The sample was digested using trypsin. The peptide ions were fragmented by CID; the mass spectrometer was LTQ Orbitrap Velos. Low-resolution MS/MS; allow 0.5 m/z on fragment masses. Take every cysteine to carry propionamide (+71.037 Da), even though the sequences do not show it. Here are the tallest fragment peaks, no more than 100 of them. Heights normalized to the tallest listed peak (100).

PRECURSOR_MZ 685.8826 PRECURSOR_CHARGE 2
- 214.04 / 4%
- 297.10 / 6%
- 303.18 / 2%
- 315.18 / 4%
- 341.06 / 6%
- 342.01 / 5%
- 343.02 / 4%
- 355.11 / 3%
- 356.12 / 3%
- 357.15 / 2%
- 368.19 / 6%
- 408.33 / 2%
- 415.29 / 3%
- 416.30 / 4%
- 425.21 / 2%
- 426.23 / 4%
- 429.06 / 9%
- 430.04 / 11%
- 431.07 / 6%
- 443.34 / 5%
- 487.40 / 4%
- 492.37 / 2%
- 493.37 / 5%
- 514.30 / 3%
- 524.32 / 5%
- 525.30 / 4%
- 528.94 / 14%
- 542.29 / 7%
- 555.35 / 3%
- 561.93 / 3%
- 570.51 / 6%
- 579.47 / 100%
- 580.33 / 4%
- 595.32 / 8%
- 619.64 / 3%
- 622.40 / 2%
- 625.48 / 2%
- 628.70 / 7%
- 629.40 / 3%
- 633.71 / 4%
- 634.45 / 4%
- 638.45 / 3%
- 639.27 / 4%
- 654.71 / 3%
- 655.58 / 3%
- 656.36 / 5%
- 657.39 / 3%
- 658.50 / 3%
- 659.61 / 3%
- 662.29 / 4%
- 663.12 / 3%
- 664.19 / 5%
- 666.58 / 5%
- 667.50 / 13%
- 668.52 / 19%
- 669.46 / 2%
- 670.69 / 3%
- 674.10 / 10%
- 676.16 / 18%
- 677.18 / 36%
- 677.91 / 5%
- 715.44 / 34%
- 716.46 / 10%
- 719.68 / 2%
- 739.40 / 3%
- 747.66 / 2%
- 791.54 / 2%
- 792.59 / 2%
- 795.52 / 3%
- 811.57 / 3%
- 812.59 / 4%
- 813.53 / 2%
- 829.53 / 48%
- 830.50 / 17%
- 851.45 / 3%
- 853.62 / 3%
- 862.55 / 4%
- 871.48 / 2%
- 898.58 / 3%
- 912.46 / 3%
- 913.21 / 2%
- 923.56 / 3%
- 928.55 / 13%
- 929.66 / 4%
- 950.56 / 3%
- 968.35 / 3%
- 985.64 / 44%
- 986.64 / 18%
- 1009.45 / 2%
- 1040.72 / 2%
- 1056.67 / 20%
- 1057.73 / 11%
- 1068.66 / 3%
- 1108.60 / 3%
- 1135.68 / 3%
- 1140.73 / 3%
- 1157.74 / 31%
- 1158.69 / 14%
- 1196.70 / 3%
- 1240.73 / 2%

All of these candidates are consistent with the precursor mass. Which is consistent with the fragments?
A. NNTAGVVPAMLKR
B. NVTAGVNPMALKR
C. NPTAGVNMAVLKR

Chosen: B (NVTAGVNPMALKR).

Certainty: near certain
Marked peaks: 303.18 y2, 315.18 b3, 368.19 b4-H2O, 416.30 y3, 425.21 b5-H2O, 426.23 b5-NH3, 443.34 b5, 487.40 y4, 524.32 b6-H2O, 528.94 y10++, 542.29 b6, 579.47 y11++, 638.45 b7-H2O, 656.36 b7, 677.18 parent-H2O++, 715.44 y6, 716.46 y6 isotope, 829.53 y7, 830.50 y7 isotope, 928.55 y8, 929.66 y8 isotope, 985.64 y9, 986.64 y9 isotope, 1056.67 y10, 1057.73 y10 isotope, 1068.66 b11, 1157.74 y11, 1158.69 y11 isotope, 1196.70 b12